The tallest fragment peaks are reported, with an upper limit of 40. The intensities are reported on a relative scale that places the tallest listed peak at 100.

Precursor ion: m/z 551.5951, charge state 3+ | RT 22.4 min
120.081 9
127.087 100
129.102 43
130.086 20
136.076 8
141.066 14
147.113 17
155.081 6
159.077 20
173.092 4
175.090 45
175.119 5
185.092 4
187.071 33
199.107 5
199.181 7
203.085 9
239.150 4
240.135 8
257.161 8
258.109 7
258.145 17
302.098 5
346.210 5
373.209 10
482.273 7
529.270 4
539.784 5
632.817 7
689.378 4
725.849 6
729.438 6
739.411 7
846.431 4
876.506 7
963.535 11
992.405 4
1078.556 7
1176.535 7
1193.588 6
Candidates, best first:
* AMGEADDSFNRLAQK	0.99
Mods: none; Calculated mass: 1651.7624 Da; Mass error: +0.6 ppm; Bond coverage: 9 of 14; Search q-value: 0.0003; Order not shown by the fragments: A1-M2, G3-E4, N10-L12, A13-Q14
Labelled peaks:
120.081 9 Imm-F
127.087 100 ?
129.102 43 y1-H2O+
130.086 20 y1-NH3+
136.076 8 ?
141.066 14 ?
147.113 17 y1+
155.081 6 ?
159.077 20 ?
173.092 4 ?
175.090 45 a2+
175.119 5 ?
185.092 4 ?
187.071 33 ?
199.107 5 ?
199.181 7 ?
203.085 9 b2+
239.150 4 ?
240.135 8 ?
257.161 8 y2-H2O+
258.109 7 internal GEA
258.145 17 y2-NH3+
302.098 5 internal ADD
346.210 5 y3+
373.209 10 ?
482.273 7 y8++
529.270 4 ?
539.784 5 y9++
632.817 7 y11++
689.378 4 ?
725.849 6 y13++
729.438 6 y6+
739.411 7 ?
846.431 4 ?
876.506 7 y7+
963.535 11 y8+
992.405 4 ?
1078.556 7 y9+
1176.535 7 ?
1193.588 6 y10+

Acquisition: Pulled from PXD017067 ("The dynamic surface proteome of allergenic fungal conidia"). Cleaved with trypsin. MS/MS acquired on Q Exactive.